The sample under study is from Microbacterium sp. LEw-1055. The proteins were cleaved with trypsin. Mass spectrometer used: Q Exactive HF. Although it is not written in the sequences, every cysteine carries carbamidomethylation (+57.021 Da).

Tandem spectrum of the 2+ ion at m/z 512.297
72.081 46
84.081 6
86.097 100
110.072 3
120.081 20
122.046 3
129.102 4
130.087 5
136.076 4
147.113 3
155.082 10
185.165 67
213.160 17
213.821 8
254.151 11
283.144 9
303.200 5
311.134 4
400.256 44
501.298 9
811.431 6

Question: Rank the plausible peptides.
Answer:
1. VIFYTPGVK | 0.99

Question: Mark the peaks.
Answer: 72.081: imm V; 84.081: imm K-NH3; 86.097: imm L/I; 120.081: imm F; 129.102: y1-H2O; 130.087: y1-NH3; 136.076: imm Y; 147.113: y1; 155.082: PG internal; 185.165: a2; 213.160: b2; 254.151: PGV internal; 303.200: y3; 400.256: y4; 501.298: y5; 811.431: y7

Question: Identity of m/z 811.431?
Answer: At m/z 811.431: y7, corresponding to the last 7 residues (FYTPGVK), charge 1+.

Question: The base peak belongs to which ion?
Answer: m/z 86.097 = imm L/I; the immonium ion of leucine or isoleucine.

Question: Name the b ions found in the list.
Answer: b2.